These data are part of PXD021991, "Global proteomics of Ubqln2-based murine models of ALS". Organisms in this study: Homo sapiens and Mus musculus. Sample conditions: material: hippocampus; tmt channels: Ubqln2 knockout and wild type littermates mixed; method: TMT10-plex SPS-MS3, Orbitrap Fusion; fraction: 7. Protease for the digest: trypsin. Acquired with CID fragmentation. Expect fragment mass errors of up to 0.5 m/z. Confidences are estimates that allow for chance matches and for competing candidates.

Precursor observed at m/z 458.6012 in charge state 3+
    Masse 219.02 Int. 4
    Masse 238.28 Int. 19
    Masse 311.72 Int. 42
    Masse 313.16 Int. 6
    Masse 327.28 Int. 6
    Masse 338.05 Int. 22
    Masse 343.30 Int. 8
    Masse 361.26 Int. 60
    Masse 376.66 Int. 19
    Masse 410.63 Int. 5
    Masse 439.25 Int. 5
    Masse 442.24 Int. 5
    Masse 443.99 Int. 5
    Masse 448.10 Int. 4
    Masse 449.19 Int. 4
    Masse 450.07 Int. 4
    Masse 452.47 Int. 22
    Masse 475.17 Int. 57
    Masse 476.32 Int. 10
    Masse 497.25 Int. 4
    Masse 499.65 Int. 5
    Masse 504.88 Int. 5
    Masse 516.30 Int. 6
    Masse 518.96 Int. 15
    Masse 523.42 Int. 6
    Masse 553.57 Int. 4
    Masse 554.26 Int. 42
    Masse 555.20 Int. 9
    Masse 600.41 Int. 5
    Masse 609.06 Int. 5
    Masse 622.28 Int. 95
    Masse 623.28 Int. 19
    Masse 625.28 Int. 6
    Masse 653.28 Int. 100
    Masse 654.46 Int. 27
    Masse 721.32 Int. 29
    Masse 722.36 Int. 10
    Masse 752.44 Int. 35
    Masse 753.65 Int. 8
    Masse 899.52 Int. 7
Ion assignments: 338.05 is y2, 475.17 is y3, 238.28 is y3²⁺, 622.28 is y4, 311.72 is y4²⁺, 721.32 is y5, 361.26 is y5²⁺, 410.63 is y6²⁺, 439.25 is y7²⁺, 516.30 is y9²⁺, 343.30 is b1, 497.25 is b3, 554.26 is b4, 653.28 is b5, 327.28 is b5²⁺, 752.44 is b6, 376.66 is b6²⁺, 899.52 is b7, 518.96 is b8²⁺, 600.41 is b9²⁺, 452.47 is p-H2O³⁺, 476.32 is y3 isotope, 555.20 is b4 isotope, 623.28 is y4 isotope, 654.46 is b5 isotope, 722.36 is y5 isotope
Peptide call: [TMT6plex]-LPGGVVFHYR (prob. 99%)
PTMs: a TMT 6/10/11-plex tag on the N-terminus
Molecular formula: C63[13C]4H101N16[15N]O14
Error: -0.1 ppm
Bond coverage: 8 of 9
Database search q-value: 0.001
Precursor neutral mass: 1372.782 Da
Order not fixed by the main ion series: P2-G3